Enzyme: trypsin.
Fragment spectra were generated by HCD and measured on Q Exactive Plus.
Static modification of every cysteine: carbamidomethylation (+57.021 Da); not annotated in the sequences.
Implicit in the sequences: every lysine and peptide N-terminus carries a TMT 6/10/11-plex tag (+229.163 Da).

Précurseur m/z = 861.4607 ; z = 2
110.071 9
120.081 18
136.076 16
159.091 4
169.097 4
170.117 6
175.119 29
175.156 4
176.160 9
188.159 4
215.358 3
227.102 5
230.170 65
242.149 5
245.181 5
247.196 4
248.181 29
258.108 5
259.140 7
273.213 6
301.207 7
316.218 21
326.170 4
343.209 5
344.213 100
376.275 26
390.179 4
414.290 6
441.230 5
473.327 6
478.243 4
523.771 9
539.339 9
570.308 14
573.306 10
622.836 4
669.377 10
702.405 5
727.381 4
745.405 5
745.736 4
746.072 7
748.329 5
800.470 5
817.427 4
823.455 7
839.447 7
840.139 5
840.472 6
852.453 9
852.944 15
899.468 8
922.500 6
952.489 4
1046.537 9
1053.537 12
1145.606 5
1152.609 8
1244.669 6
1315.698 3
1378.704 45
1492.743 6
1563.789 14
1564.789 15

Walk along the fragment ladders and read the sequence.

Precursor m/z 861.4607 at 2+ works out to 1720.907 Da neutral mass.

y series from the C-terminal end, starting value H2O + H+ (19.018):
y1 175.119: +156.101 = R
y? 478.243: +303.124 = tentatively M(+15.99) + R, order unknown
y? 823.455: +345.212 = a stretch of undetermined residues
y? 952.489: +129.034 = E
y? 1053.537: +101.048 = T
y? 1152.609: +99.072 = V
y? 1378.704: +226.095 = tentatively E + P, order unknown
Step from the last y ion to MH+: 343.21 = N with the terminal +229.16

The b ladder begins at 1.007 (a proton) and is read from the N-terminus:
b1 344.213: +343.206 = N with the terminal +229.16
b3 570.308: +226.095 = tentatively E + P, order unknown
b4 669.377: +99.069 = V
b6 899.468: +230.091 = tentatively E + T, or M + V, order unknown
b7 1046.537: +147.069 = F
b8 1145.606: +99.069 = V
b9 1244.669: +99.063 = V
b10 1315.698: +71.029 = A
Delta (MH+ - H2O - last b): 388.21 = a stretch of undetermined residues

Between the cleavages of b 1315.698 and y 175.119, by the precursor mass: 232.10 = tentatively M + T, order unknown

Sequence with mass gaps: N[226.095]VTEFVVA[232.10]R.

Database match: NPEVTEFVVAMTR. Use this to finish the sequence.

PE accounts for the 226.095 gap (calc. 226.095).
MT accounts for the 232.10 gap (calc. 232.088).
Whole peptide: calculated 1720.902 Da, measured 1720.907.

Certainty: 99%
Peak labels:
175.12 → y1
478.24 → y4
823.46 → y7
952.49 → y8
1053.54 → y9
1152.61 → y10
1378.70 → y12
344.21 → b1
570.31 → b3
669.38 → b4
899.47 → b6
1046.54 → b7
1145.61 → b8
1244.67 → b9
1315.70 → b10
259.14 → y2-NH3
390.18 → y3-NH3
316.22 → a1
852.45 → precursor-H2O 2+
852.94 → precursor-NH3 2+
227.10 → int(PE)
326.17 → int(PEV)
120.08 → immonium F
230.17 → tag ion